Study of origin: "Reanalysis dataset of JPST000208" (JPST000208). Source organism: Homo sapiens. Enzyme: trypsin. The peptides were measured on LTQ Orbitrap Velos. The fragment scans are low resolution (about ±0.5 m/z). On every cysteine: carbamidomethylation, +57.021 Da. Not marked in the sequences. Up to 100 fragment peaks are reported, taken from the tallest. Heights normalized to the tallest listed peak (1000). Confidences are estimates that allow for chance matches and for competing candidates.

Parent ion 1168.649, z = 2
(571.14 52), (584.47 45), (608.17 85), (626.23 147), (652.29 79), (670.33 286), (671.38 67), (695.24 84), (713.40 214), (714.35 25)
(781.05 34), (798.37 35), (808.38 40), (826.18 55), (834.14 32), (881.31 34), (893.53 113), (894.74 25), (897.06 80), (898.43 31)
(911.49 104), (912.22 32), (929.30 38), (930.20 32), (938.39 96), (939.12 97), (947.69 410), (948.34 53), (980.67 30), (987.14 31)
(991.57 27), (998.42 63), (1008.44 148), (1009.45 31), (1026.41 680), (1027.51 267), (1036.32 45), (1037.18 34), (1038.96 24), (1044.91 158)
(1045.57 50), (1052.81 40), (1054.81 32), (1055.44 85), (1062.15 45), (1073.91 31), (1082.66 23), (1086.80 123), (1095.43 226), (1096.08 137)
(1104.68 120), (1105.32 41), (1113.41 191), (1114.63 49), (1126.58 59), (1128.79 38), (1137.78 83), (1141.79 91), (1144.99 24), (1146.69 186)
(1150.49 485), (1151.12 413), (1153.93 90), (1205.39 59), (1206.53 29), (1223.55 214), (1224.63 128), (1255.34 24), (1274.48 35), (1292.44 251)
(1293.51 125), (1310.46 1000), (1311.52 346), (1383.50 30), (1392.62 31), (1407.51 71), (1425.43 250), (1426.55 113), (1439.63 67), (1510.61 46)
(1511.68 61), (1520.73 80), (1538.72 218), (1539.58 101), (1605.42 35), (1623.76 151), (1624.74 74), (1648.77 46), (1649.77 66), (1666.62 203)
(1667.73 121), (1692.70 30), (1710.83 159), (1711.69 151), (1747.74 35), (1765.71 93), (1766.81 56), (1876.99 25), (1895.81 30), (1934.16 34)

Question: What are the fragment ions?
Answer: y6 at 626.23 | y8 +LS at 826.18 | y11 +GTA at 1055.44 | y12 +A at 1126.58 | y13 +P at 1223.55 | y14 +S at 1310.46 | y15 +D at 1425.43 | y16 +L at 1538.72 | y17 +K at 1666.62 | y18 +V at 1765.71 | y19 2+ +K at 947.69 | b5 at 571.14 | b6 +V at 670.33 | b7 +K at 798.37 | b8 +L at 911.49 | b9 +D at 1026.41 | b10 +S at 1113.41 | b14 at 1439.63 | b15 +A at 1510.61 | b16 +L at 1623.76 | b17 +S at 1710.83 | b21 2+ at 1044.91 | y6-H2O at 608.17 | y7-H2O at 695.24 | y8-H2O at 808.38 | y13-H2O at 1205.39 | y14-H2O at 1292.44 | y15-H2O at 1407.51 | y16-H2O at 1520.73 | y17-H2O at 1648.77 | y17-NH3 at 1649.77 | y18-H2O at 1747.74 | b6-H2O at 652.29 | b8-H2O at 893.53 | b9-H2O at 1008.44 | b10-H2O at 1095.43 | b17-H2O at 1692.70 | y7 or y15 2+ at 713.40 | b6 isotope at 671.38 | b9 isotope at 1027.51 | y13 isotope at 1224.63 | y14-H2O isotope at 1293.51 | y14 isotope at 1311.52 | y15 isotope at 1426.55 | y16 isotope at 1539.58 | b16 isotope at 1624.74 | y17 isotope at 1667.73 | b17 isotope at 1711.69 | y18 isotope at 1766.81

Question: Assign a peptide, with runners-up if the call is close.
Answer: TILDKVKLDSPAGTALSPSGHTK - 99%

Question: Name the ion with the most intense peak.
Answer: That's y14 at m/z 1310.46, in other words the last 14 residues (SPAGTALSPSGHTK), charge 1+.

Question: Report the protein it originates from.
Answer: Pyrroline-5-carboxylate reductase 1, mitochondrial (PYCR1, P32322), residues 285 to 307.